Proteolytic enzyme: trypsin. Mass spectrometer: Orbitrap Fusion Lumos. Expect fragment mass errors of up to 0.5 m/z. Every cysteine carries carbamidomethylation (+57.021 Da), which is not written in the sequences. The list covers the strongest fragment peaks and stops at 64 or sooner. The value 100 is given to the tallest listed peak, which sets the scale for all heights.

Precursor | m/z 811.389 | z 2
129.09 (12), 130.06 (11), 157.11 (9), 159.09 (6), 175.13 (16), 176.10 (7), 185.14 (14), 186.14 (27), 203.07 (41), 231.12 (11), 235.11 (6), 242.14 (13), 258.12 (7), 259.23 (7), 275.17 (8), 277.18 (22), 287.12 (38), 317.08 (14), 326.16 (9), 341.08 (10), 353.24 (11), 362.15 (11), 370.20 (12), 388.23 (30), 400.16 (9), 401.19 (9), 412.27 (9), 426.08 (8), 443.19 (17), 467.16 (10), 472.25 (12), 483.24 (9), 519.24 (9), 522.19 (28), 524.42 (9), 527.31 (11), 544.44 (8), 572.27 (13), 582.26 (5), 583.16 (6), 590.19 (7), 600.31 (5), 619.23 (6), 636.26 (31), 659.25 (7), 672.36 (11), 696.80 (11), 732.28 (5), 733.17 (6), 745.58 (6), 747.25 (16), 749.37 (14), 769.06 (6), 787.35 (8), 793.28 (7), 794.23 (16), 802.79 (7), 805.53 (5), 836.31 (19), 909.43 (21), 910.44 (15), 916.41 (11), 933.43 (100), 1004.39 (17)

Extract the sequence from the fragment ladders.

Precursor m/z 811.389 at 2+ works out to 1620.763 Da neutral mass.

y ions read from the C-terminal end; the starting point is water plus a proton (19.018):
y2 275.17: +256.15 = maybe K/Q + K/Q
y3 362.15: +86.98 = S
y4 522.19: +160.04 = C(+57.02)
y5 636.26: +114.07 = N
y6 749.37: +113.11 = L/I
y7 836.31: +86.94 = S
y8 933.43: +97.12 = P
y9 1004.39: +70.96 = A
From: last y ion; to: whole peptide (MH+); difference: 617.38 = a stretch of undetermined residues

b ladder as read from the N-terminus, with a proton (1.007) as the base:
b2 203.07: +202.06 = a gap, perhaps A + M, or D + S, or T + T
b4 388.23: +185.16 = a gap, perhaps A + N, or G + K/Q
b5 519.24: +131.01 = M

From b 519.24, y 1004.39 and the neutral mass: 99.15 = V

What the steps support is (202.06 Da)(185.16 Da)MVAPSLNCS(256.15 Da); they leave the rest open. L stands for leucine or isoleucine, which have the same mass.

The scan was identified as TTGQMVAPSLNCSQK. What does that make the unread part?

202.06 = TT (calculated 202.095)
185.16 = GQ (calculated 185.080)
256.15 = QK (calculated 256.154)
Peptide mass: 1620.760 Da (calculated).

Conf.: very strong, 99%
What each peak is: {"y1-H2O": 129.09, "a2": 175.13, "b2-H2O": 185.14, "b2": 203.07, "b3-H2O": 242.14, "y2-NH3": 258.12, "y2": 275.17, "y3": 362.15, "b4-H2O": 370.20, "b4": 388.23, "y8^2": 467.16, "b5": 519.24, "y4": 522.19, "a6": 590.19, "b6-H2O": 600.31, "y5-NH3": 619.23, "y5": 636.26, "b7-NH3": 672.36, "y6-NH3": 732.28, "y6": 749.37, "y7": 836.31, "y8-NH3": 916.41, "y8": 933.43, "y9": 1004.39}